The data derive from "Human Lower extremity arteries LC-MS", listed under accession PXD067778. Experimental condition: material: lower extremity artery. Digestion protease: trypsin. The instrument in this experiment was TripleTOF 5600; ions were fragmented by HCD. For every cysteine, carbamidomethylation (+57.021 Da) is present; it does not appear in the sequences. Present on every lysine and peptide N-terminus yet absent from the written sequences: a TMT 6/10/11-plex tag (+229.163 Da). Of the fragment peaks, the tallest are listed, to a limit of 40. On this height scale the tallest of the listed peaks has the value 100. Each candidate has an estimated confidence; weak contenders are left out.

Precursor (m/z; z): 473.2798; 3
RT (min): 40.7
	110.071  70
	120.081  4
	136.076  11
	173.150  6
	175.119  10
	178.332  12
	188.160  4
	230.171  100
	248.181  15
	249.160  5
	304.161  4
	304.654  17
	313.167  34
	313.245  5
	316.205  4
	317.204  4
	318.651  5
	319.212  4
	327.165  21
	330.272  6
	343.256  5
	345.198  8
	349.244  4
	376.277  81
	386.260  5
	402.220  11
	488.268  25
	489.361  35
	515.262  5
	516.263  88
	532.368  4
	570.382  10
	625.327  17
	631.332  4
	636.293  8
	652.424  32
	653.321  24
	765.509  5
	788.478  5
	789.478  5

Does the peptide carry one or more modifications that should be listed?
No, none.

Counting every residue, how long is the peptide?
The peptide has 8 residues.

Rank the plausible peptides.
#1 DGNHLYLK (prob. 99%)

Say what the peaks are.
376.28 = y1; 489.36 = y2; 652.42 = y3; 765.51 = y4; 345.20 = b1; 402.22 = b2; 516.26 = b3; 653.32 = b4; 327.17 = b4++; 636.29 = b4-NH3; 318.65 = b4-NH3++; 317.20 = a1; 488.27 = a3; 625.33 = a4; 110.07 = immonium H; 136.08 = immonium Y; 230.17 = tag ion

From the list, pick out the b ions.
b1, b2, b3 and b4.

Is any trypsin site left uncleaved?
There are none.

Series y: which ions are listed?
y1, y2, y3 and y4.